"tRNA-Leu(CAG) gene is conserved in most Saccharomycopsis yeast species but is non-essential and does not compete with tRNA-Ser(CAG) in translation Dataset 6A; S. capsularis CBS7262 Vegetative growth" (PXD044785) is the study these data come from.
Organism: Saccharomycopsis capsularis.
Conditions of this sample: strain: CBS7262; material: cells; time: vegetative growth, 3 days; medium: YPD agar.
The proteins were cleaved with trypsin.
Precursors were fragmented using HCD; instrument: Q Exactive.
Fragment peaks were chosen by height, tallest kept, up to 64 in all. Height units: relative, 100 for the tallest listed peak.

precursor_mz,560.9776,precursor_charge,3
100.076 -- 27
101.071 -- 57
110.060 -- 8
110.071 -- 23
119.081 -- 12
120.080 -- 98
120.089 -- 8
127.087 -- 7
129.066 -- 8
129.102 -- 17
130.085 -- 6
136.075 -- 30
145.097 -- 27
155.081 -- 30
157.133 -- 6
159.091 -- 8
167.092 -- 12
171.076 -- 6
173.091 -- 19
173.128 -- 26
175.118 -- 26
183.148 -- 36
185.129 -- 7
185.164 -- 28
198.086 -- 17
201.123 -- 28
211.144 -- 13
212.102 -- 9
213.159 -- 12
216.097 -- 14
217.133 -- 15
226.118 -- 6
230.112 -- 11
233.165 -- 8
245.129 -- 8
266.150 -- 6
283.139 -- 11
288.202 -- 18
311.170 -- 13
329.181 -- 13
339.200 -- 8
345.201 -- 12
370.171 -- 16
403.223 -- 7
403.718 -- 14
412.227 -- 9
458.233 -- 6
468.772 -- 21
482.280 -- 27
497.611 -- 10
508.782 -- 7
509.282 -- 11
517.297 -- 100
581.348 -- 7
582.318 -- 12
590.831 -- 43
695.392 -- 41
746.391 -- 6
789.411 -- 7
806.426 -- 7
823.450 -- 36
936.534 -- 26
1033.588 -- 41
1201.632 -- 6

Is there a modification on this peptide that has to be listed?
Reportable modification: yes; carbamidomethylation on H12.

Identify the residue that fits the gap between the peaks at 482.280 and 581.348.
Observed difference: 99.068. Matching residue: valine (V). Residue mass: 99.068.

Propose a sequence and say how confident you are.
ATQSIFPLQNVH(+57.02)IR
ID confidence: 90%

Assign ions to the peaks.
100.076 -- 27 none
101.071 -- 57 imm(Q)
110.060 -- 8 none
110.071 -- 23 imm(H)
119.081 -- 12 none
120.080 -- 98 imm(F)
120.089 -- 8 none
127.087 -- 7 none
129.066 -- 8 none
129.102 -- 17 none
130.085 -- 6 none
136.075 -- 30 none
145.097 -- 27 a2
155.081 -- 30 b2-H2O
157.133 -- 6 none
159.091 -- 8 none
167.092 -- 12 none
171.076 -- 6 none
173.091 -- 19 b2
173.128 -- 26 int(SI-CO)
175.118 -- 26 y1
183.148 -- 36 int(PL-CO)
185.129 -- 7 none
185.164 -- 28 none
198.086 -- 17 int(QS-H2O)
201.123 -- 28 int(SI)
211.144 -- 13 int(PL)
212.102 -- 9 int(TQ-H2O)
213.159 -- 12 none
216.097 -- 14 int(QS)
217.133 -- 15 int(FP-CO)
226.118 -- 6 none
230.112 -- 11 int(TQ)
233.165 -- 8 none
245.129 -- 8 int(FP)
266.150 -- 6 none
283.139 -- 11 b3-H2O
288.202 -- 18 y2
311.170 -- 13 int(QSI-H2O)
329.181 -- 13 int(QSI)
339.200 -- 8 int(PLQ)
345.201 -- 12 none
370.171 -- 16 b4-H2O
403.223 -- 7 none
403.718 -- 14 y6-NH3++
412.227 -- 9 y6++
458.233 -- 6 none
468.772 -- 21 y7++
482.280 -- 27 y3
497.611 -- 10 none
508.782 -- 7 y8-NH3++
509.282 -- 11 none
517.297 -- 100 y8++
581.348 -- 7 y4
582.318 -- 12 y9-NH3++
590.831 -- 43 y9++
695.392 -- 41 y5
746.391 -- 6 int(PLQNVH(+57.02))
789.411 -- 7 none
806.426 -- 7 y6-NH3
823.450 -- 36 y6
936.534 -- 26 y7
1033.588 -- 41 y8
1201.632 -- 6 none

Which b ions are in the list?
b2.

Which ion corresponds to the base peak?
What appears at m/z 517.297 is y8++, namely the last 8 residues (PLQNVHIR), charge 2+.